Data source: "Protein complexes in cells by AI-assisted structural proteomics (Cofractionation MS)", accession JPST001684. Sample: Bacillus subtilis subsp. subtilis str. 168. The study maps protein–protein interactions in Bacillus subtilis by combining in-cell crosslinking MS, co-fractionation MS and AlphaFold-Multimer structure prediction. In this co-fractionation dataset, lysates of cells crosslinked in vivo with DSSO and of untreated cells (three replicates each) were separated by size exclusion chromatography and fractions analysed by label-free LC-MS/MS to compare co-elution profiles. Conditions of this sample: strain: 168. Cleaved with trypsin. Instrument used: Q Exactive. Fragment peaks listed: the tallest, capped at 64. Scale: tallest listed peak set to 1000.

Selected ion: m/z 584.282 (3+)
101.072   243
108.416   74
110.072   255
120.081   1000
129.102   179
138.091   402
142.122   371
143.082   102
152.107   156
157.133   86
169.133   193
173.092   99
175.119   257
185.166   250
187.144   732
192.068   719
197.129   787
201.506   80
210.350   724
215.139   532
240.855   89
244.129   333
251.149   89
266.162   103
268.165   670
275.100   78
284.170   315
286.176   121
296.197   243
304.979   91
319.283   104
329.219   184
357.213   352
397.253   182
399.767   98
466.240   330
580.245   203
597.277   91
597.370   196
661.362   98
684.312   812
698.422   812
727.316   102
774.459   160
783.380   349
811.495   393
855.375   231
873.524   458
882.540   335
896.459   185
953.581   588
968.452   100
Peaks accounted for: 175.12 is y1 +R; 466.24 is y4 +SFG; 597.28 is y5 +M; 684.31 is y6 +S; 783.38 is y7 +V; 896.46 is y8 +L; 580.25 is b5; 727.32 is b6 +F; 855.38 is b7 +Q; 968.45 is b8 +L; 101.07 is imm. Q; 110.07 is imm. H; 120.08 is imm. F
Sequence: AHQDQFQLVSMSFGR
Match confidence: near certain
Chemical formula: C76H115N23O23S | Matched intensity: 26% | Protein match: 1-deoxy-D-xylulose 5-phosphate reductoisomerase (dxr, O31753) | Residues: 23-37 | Protein's organism: Bacillus subtilis | Neutral mass: 1749.824 Da | Stretches of unproven order: A1-Q5, S12-G14